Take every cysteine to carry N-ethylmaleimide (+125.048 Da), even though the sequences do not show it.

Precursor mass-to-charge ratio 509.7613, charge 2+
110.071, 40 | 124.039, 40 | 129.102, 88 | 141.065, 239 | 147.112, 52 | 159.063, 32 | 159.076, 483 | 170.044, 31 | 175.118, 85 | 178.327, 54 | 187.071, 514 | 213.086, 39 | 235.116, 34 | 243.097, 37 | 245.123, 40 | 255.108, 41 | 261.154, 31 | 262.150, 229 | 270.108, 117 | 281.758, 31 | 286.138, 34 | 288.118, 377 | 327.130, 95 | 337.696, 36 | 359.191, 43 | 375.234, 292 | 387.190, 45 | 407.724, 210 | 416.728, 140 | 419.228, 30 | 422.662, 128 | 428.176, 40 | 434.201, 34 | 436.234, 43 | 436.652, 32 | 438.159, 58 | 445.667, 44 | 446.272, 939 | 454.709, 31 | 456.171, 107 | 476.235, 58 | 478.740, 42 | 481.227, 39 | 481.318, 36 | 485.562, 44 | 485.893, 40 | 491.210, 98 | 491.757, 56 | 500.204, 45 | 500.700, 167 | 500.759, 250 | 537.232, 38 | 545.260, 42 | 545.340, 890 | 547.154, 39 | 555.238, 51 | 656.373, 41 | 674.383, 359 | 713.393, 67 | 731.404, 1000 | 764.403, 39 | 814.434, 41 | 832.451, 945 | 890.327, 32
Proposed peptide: GETGEVALSR
Posterior probability: 99%
Close rivals: none
PTMs: none
Elemental formula: C41H71N13O17
Theoretical neutral mass: 1017.5091 Da
Matched intensity: 78%
Bond coverage: 8 of 9
Measured neutral mass: 1017.508 Da
Order taken from the database: G1-E2
Interpreted peaks: a2 = 159.076, y1 = 175.118, b2 = 187.071, y2-NH3 = 245.123, y2 = 262.150, b3-H2O = 270.108, GEV internal = 286.138, b3 = 288.118, b4-H2O = 327.130, y6++ = 337.696, y3 = 375.234, TGEV internal = 387.190, y8-H2O++ = 407.724, y8++ = 416.728, y4 = 446.272, b5-H2O = 456.171, precursor-H2O++ = 500.759, y5 = 545.340, b6-H2O = 555.238, y6-H2O = 656.373, y6 = 674.383, y7-H2O = 713.393, y7 = 731.404, y8-H2O = 814.434, y8 = 832.451

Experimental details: Organisms in this study: Yarrowia lipolytica and Rhodotorula toruloides. Conditions of this sample: strain: IFO0880; material: cells; method: label-free data-dependent acquisition, Orbitrap Fusion Lumos. Enzyme: trypsin. Fragmentation type: HCD.